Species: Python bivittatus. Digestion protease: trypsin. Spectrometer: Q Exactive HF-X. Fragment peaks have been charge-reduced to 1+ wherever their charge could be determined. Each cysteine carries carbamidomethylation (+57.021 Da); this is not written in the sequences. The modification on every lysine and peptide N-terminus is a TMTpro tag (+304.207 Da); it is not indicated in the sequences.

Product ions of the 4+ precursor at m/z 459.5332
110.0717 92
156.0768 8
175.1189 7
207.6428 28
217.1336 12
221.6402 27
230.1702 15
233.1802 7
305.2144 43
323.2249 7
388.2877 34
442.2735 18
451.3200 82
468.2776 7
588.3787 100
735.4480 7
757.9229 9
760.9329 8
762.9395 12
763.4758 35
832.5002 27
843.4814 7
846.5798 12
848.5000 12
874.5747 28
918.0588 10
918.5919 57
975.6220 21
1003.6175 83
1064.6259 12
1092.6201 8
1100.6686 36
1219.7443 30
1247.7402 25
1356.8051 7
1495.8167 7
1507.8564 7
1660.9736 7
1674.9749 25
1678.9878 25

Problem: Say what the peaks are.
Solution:
ion	m/z
y2	588.3787
imm H	110.0717
b3	1003.6175
y1	451.3200
cleaved tag	305.2144
b4	1100.6686
a5	1219.7443
b2	874.5747
b1++	221.6402
y4	832.5002
b5	1247.7402
a3	975.6220
b1	442.2735
a2	846.5798
precursor++	918.0588
y3	735.4480

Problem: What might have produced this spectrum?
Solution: HKEPFHK
Conf.: 0.99

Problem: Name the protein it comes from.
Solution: leucine--tRNA ligase (LARS2, A0A9F2NQ82), residues 586 to 592.